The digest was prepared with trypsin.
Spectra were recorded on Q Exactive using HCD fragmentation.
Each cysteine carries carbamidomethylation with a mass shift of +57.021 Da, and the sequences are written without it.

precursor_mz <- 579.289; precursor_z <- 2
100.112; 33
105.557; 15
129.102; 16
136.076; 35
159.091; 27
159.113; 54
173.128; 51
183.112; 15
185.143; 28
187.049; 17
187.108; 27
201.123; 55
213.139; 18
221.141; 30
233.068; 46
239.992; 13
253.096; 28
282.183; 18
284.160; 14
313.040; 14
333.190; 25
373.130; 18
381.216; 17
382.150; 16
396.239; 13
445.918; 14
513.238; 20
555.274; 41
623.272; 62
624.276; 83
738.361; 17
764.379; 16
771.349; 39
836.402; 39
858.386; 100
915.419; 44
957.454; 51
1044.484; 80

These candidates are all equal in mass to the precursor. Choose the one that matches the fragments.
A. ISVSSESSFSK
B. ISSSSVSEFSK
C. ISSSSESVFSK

ISVSSESSFSK, option A. Ion matches (b and y): 7 for A, 4 for B and 5 for C.

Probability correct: 0.99
Peak annotations:
381.216  y3
555.274  y5
771.349  y7
858.386  y8
957.454  y9
1044.484  y10
201.123  b2
129.102  y1-H2O
183.112  b2-H2O
282.183  b3-H2O
173.128  a2